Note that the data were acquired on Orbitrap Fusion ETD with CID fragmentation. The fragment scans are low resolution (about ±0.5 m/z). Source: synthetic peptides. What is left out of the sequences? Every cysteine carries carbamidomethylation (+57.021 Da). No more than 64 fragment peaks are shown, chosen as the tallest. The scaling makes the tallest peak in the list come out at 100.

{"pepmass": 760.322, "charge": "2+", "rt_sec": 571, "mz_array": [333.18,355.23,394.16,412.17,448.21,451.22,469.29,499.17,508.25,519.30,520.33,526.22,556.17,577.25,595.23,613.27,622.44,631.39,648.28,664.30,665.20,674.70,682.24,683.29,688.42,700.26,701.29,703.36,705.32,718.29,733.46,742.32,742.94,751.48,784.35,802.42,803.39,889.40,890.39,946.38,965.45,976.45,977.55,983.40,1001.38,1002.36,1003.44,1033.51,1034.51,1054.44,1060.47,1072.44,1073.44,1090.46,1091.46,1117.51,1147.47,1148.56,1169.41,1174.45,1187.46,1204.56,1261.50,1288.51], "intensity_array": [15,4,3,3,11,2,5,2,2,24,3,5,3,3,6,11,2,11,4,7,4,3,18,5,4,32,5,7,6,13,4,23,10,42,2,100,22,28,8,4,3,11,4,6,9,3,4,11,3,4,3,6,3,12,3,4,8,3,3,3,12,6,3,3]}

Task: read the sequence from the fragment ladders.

In neutral form, the 2+ precursor at m/z 760.322 has a mass of 1518.629 Da.

y series, C-terminal end first, starting from the mass of water plus a proton (19.018):
y(n) 333.18: +314.16 = maybe K/Q + W; order not shown
y(n) 448.21: +115.03 = D
y(n) 519.30: +71.09 = A
y(n) 648.28: +128.98 = E
y(n) 705.32: +57.04 = G
y(n) 802.42: +97.10 = P
y(n) 889.40: +86.98 = S
y(n) 976.45: +87.05 = S
y(n) 1033.51: +57.06 = G
y(n) 1090.46: +56.95 = G
y(n) 1147.47: +57.01 = G
y(n) 1204.56: +57.09 = G
y(n) 1261.50: +56.94 = G
Last y ion to whole peptide (MH+): 258.14 = perhaps E + E

b ions, from the N-terminus, starting at a proton (1.007):
b(n) 718.29: +717.28 = a gap, left open
b(n) 1001.38: +283.09 = maybe P + W; order not shown
b(n) 1187.46: +186.08 = maybe W, or A + D, or E + G, or S + V; order not shown
b(n) 1288.51: +101.05 = T
Last b ion to MH+ minus water: 213.12 = maybe G + R, or N + V; order not shown

That gives (258.14 Da)GGGGGSSPGEADT(213.12 Da); these steps do not settle the rest.

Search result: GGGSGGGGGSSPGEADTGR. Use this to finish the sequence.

The gap of 258.14 is GGGS, calculated 258.096.
The gap of 213.12 is GR, calculated 213.123.
Total: 1518.629 Da calculated, 1518.629 Da from the precursor.

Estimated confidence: high, 99%
Assigned peaks: 333.18 -> y3; 448.21 -> y4; 519.30 -> y5; 648.28 -> y6; 705.32 -> y7; 802.42 -> y8; 889.40 -> y9; 976.45 -> y10; 1033.51 -> y11; 1090.46 -> y12; 1147.47 -> y13; 1204.56 -> y14; 1261.50 -> y15; 703.36 -> y17(2+); 718.29 -> b11; 1001.38 -> b14; 1187.46 -> b16; 1288.51 -> b17; 784.35 -> y8-H2O; 355.23 -> b6-H2O; 412.17 -> b7-H2O; 469.29 -> b8-H2O; 526.22 -> b9-H2O; 613.27 -> b10-H2O; 700.26 -> b11-H2O; 983.40 -> b14-H2O; 1054.44 -> b15-H2O; 1169.41 -> b16-H2O; 631.39 -> y15(2+) or b10; 751.48 -> precursor-H2O(2+); 520.33 -> y5+i; 701.29 -> b11-H2O+i; 803.39 -> y8+i; 890.39 -> y9+i; 977.55 -> y10+i; 1002.36 -> b14+i; 1034.51 -> y11+i; 1091.46 -> y12+i; 1148.56 -> y13+i